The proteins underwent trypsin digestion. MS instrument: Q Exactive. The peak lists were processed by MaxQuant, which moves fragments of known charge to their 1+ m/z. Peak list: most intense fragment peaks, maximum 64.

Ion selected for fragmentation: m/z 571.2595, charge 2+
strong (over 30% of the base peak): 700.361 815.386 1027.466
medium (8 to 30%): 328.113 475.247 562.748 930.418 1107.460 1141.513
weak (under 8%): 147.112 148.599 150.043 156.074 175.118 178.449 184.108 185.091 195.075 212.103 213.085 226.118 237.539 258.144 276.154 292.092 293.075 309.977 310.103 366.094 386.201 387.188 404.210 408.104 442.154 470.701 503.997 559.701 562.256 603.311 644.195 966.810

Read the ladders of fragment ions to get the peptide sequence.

Converting the precursor at m/z 571.2595 (2+) to neutral mass gives 1140.504 Da.

y ladder, starting at 19.018 for water plus a proton, read from the C-terminus:
y1 147.112: +128.094 = K
y2 276.154: +129.042 = E
y3 404.210: +128.056 = Q
y4 475.247: +71.037 = A
y5 603.311: +128.064 = Q
y6 700.361: +97.050 = P
y7 815.386: +115.025 = D
y8 930.418: +115.032 = D
y9 1027.466: +97.048 = P
Whole peptide (MH+) minus the last y ion: 114.05 = N

The b ladder begins at 1.007 (a proton) and is read from the N-terminus:
b2 212.103: +211.096 = a mass that would fit N + P
b4 442.154: +230.051 = perhaps D + D

Answer: the peptide is NPDDPQAQEK, with calculated mass 1140.505 Da.

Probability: 99%
Matched peaks:
ion	m/z
y1	147.112
a2	184.108
PD-CO internal	185.091
b2-NH3	195.075
b2	212.103
PD internal	213.085
PQ internal	226.118
y2-H2O	258.144
y2	276.154
b3-NH3	310.103
PDD internal	328.113
y3-H2O	386.201
y3-NH3	387.188
y3	404.210
b4	442.154
y4	475.247
prec-H2O^2	562.256
prec-NH3^2	562.748
y5	603.311
y6	700.361
y7	815.386
y8	930.418
y9	1027.466
prec	1141.513